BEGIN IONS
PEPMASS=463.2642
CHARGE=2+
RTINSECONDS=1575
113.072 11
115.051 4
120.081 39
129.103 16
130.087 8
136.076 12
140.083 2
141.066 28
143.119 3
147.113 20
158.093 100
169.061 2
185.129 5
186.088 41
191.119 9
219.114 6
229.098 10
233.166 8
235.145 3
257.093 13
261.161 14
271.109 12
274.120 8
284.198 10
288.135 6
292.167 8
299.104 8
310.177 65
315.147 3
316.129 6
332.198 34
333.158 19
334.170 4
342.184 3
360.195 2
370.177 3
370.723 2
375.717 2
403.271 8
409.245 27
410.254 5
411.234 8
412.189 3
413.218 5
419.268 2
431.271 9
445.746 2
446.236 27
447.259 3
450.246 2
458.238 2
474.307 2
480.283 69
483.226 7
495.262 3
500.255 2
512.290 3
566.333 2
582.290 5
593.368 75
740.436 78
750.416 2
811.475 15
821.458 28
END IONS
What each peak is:
147.113	y1+ +K
310.177	y2+ +Y
409.245	y3+ +V
480.283	y4+ +A
593.368	y5+ +L
740.436	y6+ +F
370.723	y6++
811.475	y7+ +A
186.088	b2+ +NA
333.158	b3+ +F
446.236	b4+ +L
129.103	y1-H2O+
130.087	y1-NH3+
292.167	y2-H2O+
169.061	b2-NH3+
315.147	b3-H2O+
316.129	b3-NH3+
500.255	b5-NH3+
158.093	a2+
185.129	int(LA)
191.119	int(AF-CO)
219.114	int(AF)
233.166	int(FL-CO)
261.161	int(FL)
284.198	int(LAV)
332.198	int(AFL)
447.259	int(LAVY)
120.081	imm. F
136.076	imm. Y
Interpretation: NAFLAVYK
Certainty: 0.99
Modified residues: none
Chemical formula: C45H68N10O11
Theoretical neutral mass: 924.5069 Da
Precursor mass error: +7.5 ppm
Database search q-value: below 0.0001
From protein: Hydroxylamine reductase (hcp, P31101)
Position in protein: 96-103
Organism: Nitratidesulfovibrio vulgaris
Residues whose order the peaks leave open: none

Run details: Organisms in this study: Nitratidesulfovibrio vulgaris str. Hildenborough and Methanococcus maripaludis S2. Digestion of the proteins employed trypsin. Acquisition details: instrument Orbitrap Exploris 480, fragmentation HCD.